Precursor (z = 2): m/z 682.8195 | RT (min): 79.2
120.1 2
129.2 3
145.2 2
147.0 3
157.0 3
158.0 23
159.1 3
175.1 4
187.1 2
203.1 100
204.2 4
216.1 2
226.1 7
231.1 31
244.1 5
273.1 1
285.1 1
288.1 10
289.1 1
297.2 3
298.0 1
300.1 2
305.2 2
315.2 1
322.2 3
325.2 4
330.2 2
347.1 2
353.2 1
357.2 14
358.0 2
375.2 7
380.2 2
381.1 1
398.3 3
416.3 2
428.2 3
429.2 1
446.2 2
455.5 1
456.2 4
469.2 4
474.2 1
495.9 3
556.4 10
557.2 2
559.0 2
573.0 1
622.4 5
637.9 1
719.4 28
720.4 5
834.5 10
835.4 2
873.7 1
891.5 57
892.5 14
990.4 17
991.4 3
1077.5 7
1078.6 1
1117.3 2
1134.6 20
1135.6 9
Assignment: MVGSVGDYSFFR
Conf.: 0.99
Modified residues: none
Molecular formula: C62H89N15O18S
Calculated monoisotopic mass: 1363.6231 Da
Precursor error: +1.0 ppm
Bonds covered: 10 of 11
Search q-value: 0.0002
Measured neutral mass: 1363.624 Da
Explained peaks: imm. F (120.1), y1-H2O (157.0), y1-NH3 (158.0), y1 (175.1), a2 (203.1), b2 (231.1), b3 (288.1), y2 (322.2), b4-H2O (357.2), b4 (375.2), b5-H2O (456.2), y3 (469.2), y8^2+ (495.9), y4 (556.4), y4 13C (557.2), y5 (719.4), y5 13C (720.4), y6 (834.5), y6 13C (835.4), y7 (891.5), y7 13C (892.5), y8 (990.4), y8 13C (991.4), y9 (1077.5), y9 13C (1078.6), y10 (1134.6), y10 13C (1135.6)

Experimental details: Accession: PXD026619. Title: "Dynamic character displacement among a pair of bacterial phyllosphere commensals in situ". Species listed for the study: Rhizobium sp. Leaf68 and Sphingomonas sp. Leaf257. Cleaved with trypsin. Instrument: Orbitrap Fusion; fragmentation: HCD. Expect fragment mass errors of up to 0.5 m/z.